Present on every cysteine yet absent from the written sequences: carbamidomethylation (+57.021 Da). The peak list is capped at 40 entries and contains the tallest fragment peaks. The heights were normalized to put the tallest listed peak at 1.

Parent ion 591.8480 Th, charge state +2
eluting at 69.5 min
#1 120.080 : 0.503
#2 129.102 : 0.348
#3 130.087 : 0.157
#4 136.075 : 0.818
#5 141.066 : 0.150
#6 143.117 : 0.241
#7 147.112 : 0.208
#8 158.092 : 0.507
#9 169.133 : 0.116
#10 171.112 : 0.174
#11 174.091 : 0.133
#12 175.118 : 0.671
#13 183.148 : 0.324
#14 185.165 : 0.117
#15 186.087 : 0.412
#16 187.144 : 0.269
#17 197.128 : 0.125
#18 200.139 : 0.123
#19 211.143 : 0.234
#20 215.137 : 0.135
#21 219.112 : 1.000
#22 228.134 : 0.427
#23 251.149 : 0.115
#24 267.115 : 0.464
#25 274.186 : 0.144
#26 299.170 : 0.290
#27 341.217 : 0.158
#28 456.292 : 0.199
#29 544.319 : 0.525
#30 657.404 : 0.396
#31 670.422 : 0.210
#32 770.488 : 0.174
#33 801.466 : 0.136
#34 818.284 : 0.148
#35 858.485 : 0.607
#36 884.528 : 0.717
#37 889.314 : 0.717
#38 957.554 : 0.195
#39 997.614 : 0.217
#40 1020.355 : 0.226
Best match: NAINLLGLAQR
Match probability: 99%
PTMs: none
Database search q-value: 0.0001
From protein: Predicted gene, 61616 (Gm61616, A0ABA7IXC9)
Species: Mus musculus
Precursor neutral mass: 1181.681 Da
Ion assignments: 158.09 is a2; 175.12 is y1; 186.09 is b2; 299.17 is b3; 341.22 is int. INL; 544.32 is y5; 657.40 is y6; 770.49 is y7; 884.53 is y8; 997.61 is y9

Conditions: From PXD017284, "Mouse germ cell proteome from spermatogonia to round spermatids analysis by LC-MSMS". Species of origin: Mus musculus. Sample details: material: male germ cells; fraction: fraction 5. The digesting enzyme was trypsin. Instrument: Q Exactive HF; fragmentation: HCD.